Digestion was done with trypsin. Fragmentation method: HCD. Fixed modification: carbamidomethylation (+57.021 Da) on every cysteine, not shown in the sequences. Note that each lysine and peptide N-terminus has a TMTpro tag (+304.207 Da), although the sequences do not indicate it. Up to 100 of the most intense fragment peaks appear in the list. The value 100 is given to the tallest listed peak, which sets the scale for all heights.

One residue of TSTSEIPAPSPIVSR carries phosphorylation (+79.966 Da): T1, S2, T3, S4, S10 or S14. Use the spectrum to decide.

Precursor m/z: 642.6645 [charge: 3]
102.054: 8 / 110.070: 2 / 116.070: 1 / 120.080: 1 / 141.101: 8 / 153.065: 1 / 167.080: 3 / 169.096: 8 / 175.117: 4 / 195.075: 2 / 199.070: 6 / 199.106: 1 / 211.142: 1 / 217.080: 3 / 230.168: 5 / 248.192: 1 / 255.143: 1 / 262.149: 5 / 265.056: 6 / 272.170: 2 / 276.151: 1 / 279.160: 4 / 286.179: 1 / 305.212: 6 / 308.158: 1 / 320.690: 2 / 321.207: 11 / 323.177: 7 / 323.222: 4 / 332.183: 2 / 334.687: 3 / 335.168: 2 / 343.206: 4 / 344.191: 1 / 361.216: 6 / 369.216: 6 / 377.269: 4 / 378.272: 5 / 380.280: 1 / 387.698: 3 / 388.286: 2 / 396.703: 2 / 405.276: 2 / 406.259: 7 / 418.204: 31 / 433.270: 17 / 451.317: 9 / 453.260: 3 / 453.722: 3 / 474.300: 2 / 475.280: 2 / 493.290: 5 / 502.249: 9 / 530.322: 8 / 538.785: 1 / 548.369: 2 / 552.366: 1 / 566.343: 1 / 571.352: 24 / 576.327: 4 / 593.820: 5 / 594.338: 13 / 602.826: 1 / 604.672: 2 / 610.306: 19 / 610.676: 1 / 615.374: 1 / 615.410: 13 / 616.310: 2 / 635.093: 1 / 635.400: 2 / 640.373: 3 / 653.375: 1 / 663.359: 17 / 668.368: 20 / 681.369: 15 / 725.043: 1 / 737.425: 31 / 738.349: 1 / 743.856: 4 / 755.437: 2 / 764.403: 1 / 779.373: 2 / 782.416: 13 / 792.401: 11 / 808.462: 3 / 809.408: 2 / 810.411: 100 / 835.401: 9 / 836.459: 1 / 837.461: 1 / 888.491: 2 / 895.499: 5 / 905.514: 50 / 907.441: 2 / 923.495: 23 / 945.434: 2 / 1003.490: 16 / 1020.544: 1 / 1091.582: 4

Modification site S10, peptide TSTSEIPAPS[Phospho]PIVSR. Checked against y(2) at 262.149, y(3) at 361.216 and y(5) at 571.352: S10 fits, no fit for S14. The modification must be on S10, not on S4, to fit y(7)++ at 418.204, b(5) at 810.411 and b(6) at 923.495. The observation of y(7)++ at 418.204, b(5) at 810.411 and b(6) at 923.495 is consistent with S10 and inconsistent with T3.

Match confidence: 0.99
Fragment annotation: y(1) 175.117, y(2) 262.149, y(3) 361.216, y(4) 474.300, y(5) 571.352, y(5)++ 286.179, y(6) 738.349, y(7) 835.401, y(7)++ 418.204, y(8)++ 453.722, y(9) 1003.490, y(9)++ 502.249, b(1) 406.259, b(2) 493.290, b(3) 594.338, b(4) 681.369, b(5) 810.411, b(6) 923.495, b(7) 1020.544, b(8) 1091.582, y(3)-H2O 343.206, y(3)-NH3 344.191, y(6)-H3PO4 640.373, y(6)-H3PO4++ 320.690, y(7)-H3PO4 737.425, y(7)-H3PO4++ 369.216, y(8)-H3PO4 808.462, y(9)-H3PO4 905.514, y(9)-H3PO4++ 453.260, y(13)-H3PO4++ 668.368, b(2)-H2O 475.280, b(3)-H2O 576.327, b(4)-H2O 663.359, b(5)-H2O 792.401, a(3) 566.343, a(4) 653.375, a(5) 782.416, a(6) 895.499, int. PA-CO 141.101, int. PA 169.096, int. SE-H2O 199.070, int. IP 211.142, int. SE 217.080, int. PS[Phospho] 265.056, E immonium 102.054, tag ion 305.212